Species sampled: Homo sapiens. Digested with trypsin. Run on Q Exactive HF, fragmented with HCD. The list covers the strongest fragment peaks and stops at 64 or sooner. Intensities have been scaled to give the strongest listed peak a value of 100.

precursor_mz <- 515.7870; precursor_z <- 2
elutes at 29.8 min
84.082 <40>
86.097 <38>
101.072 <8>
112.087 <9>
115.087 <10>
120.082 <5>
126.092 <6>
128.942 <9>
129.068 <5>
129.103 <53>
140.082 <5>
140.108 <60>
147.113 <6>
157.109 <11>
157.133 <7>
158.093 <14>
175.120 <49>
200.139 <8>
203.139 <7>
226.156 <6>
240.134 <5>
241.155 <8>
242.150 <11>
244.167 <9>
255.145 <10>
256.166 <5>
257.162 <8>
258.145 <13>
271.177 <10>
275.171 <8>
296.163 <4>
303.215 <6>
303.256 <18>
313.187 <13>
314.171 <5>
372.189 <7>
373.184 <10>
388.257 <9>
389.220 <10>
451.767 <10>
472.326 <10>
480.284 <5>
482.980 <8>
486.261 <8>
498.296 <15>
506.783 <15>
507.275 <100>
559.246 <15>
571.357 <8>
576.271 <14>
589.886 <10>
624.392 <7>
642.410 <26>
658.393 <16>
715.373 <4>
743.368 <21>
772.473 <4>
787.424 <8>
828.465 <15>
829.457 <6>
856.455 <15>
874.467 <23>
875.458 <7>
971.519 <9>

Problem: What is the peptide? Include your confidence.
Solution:
- RSEGEK[+56.0262]IR (confidence 90%)

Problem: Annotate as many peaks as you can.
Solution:
ion	m/z
y1 +R	175.120
y3 +K[+56.0262]I	472.326
y5 +GE	658.393
y6 +E	787.424
y7 +S	874.467
b3 +RSE	373.184
b5 +GE	559.246
b6 +K[+56.0262]	743.368
b6++	372.189
b7 +I	856.455
y1-H2O	157.109
y1-NH3	158.093
y2-NH3	271.177
a6	715.373
a7	828.465
precursor-H2O++	506.783
precursor-NH3++	507.275
immonium L/I	86.097
immonium R-NH3	112.087

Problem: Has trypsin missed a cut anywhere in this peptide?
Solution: It contains 1, located after R1.

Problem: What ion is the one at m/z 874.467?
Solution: The ion y7 accounts for m/z 874.467: the last 7 residues (SEGEKIR), charge 1+.

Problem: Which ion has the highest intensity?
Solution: m/z 507.275: precursor-NH3++, the whole peptide after loss of ammonia.